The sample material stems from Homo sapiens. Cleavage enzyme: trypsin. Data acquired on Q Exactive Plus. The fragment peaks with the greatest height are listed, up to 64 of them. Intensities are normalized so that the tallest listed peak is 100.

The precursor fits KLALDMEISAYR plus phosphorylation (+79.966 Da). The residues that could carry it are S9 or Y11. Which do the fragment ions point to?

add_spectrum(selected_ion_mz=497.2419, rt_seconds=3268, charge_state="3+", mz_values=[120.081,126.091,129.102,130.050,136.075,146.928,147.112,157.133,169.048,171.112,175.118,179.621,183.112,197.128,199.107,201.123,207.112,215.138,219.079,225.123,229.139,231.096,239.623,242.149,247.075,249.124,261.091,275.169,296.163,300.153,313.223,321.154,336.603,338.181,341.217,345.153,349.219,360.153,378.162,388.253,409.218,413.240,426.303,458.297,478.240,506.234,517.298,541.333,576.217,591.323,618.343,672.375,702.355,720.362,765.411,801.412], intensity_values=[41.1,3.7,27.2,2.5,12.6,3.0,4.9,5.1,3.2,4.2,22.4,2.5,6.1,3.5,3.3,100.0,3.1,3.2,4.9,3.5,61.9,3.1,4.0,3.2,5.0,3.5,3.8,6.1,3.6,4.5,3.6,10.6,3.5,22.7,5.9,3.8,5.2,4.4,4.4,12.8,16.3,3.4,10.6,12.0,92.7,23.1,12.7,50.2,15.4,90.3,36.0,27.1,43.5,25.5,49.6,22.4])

Localized to S9: KLALDMEIS(ph)AYR. Evidence: y2 at 338.181 and y3 at 409.218. Fits S9. Does not fit Y11.

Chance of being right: 0.99
Explained peaks: 136.075 [imm Y] | 175.118 [y1] | 219.079 [internal-DM-CO] | 239.623 [y4-H3PO4²⁺] | 247.075 [internal-DM] | 261.091 [internal-ME] | 296.163 [y5-H3PO4²⁺] | 300.153 [internal-ALD] | 313.223 [b3] | 321.154 [y2-NH3] | 338.181 [y2] | 345.153 [y5²⁺] | 409.218 [y3] | 413.240 [internal-LALD] | 426.303 [b4] | 478.240 [y4-H3PO4] | 541.333 [b5] | 576.217 [y4] | 591.323 [y5-H3PO4] | 672.375 [b6] | 720.362 [y6-H3PO4] | 801.412 [b7]